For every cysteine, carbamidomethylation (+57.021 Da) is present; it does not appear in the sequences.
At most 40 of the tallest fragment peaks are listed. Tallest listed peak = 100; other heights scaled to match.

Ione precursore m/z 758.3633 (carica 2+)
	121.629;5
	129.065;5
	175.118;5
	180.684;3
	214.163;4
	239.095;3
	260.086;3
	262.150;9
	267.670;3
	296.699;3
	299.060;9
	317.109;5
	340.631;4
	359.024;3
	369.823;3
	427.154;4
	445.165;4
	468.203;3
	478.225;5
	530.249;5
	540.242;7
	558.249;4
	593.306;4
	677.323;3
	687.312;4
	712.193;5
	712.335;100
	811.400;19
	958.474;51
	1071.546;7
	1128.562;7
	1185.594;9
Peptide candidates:
1) GASDGGIFVPHSESR 99%
Modified residues: none
Formula: C64H98N20O23
Calculated mass: 1514.7114 Da
Precursor error: +0.4 ppm
Share of listed intensity explained: 81%
Cleavages seen: 10 of 14
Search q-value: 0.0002
From protein: Large ribosomal subunit protein uL18 C-terminal eukaryotes domain-containing protein (ASPBRDRAFT_205847, A0A1L9UQ42)
Organism: Aspergillus brasiliensis
Precursor neutral mass: 1514.712 Da
Residues whose order the peaks leave open: G1-A2, S3-D4, P10-H11, S12-E13
Labelled peaks: 175.118 [y1 +R], 262.150 [y2 +S], 478.225 [y4 +SE], 712.335 [y6 +PH], 811.400 [y7 +V], 958.474 [y8 +F], 1071.546 [y9 +I], 1128.562 [y10 +G], 1185.594 [y11 +G], 593.306 [y11^2], 129.065 [b2 +GA], 445.165 [b6], 558.249 [b7 +I], 427.154 [b6-H2O], 540.242 [b7-H2O], 687.312 [b8-H2O], 260.086 [int SDG], 317.109 [int SDGG]

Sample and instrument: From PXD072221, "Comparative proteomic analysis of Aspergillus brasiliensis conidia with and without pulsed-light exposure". The sample was sourced from Aspergillus brasiliensis CBS 101740. Conditions of this sample: strain: CBS 101740; material: conidia; treatment: pulsed light; dose: 1.24 J/cm2. Digestion protease: trypsin. Run on Q Exactive HF.